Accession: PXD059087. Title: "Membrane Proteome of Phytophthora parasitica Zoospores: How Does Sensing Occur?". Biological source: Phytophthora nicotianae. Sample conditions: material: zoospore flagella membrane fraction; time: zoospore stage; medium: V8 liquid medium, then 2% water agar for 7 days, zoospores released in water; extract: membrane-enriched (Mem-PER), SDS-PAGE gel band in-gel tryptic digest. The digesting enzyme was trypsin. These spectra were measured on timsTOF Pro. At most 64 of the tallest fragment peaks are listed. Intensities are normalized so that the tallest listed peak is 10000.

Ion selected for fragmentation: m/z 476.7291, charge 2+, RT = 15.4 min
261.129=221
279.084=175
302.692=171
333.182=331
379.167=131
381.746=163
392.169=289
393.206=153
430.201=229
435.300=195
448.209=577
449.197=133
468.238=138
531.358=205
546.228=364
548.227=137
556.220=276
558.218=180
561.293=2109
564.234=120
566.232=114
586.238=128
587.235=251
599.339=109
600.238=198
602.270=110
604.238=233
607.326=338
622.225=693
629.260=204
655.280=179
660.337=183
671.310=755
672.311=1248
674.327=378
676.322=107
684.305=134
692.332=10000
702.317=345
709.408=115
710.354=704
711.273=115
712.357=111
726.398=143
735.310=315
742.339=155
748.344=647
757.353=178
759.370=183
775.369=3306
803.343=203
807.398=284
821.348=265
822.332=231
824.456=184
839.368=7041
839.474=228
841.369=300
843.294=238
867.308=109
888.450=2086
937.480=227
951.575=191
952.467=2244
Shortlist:
- IM(ox)MLDDAK (confidence 0.99)
Calculated mass: 951.4405 Da
Error: +3.3 ppm
Explained intensity: 63%
Bond coverage: 6 of 7
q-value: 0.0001
Neutral mass: 951.444 Da
Fragment ions: b2 261.129 | int M(ox)M 279.084 | y3 333.182 | b3 392.169 | y4-H2O 430.201 | y4 448.209 | y5 561.293 | b5-H2O 602.270 | b6-CH4SO 671.310 | y6-H2O 674.327 | y6 692.332 | b6 735.310 | y7-CH4SO 775.369 | y7-H2O 821.348 | y7-NH3 822.332 | y7 839.368